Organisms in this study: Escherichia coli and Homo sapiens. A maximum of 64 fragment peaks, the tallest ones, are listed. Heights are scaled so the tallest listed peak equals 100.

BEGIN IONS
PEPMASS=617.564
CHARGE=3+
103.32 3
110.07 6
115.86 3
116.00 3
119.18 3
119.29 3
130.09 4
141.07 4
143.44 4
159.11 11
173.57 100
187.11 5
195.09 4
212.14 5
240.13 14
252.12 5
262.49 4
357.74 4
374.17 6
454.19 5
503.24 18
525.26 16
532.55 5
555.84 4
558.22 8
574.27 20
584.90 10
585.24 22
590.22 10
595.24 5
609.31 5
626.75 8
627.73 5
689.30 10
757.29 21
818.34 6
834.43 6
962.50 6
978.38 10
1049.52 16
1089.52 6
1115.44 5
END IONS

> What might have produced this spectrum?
{"S[+79.9663]AVTC[+57.0215]HHC[+57.0215]EDAPC[+57.0215]AR": "99%"}

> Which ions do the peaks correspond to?
503.24 is y4; 252.12 is y4^2; 574.27 is y5; 689.30 is y6; 818.34 is y7; 978.38 is y8; 1115.44 is y9; 558.22 is y9^2; 626.75 is y10^2; 757.29 is y12^2; 141.07 is b2-H3PO4; 240.13 is b3-H3PO4; 590.22 is b10-H3PO4^2; 584.90 is precursor-H3PO4^3; 110.07 is H immonium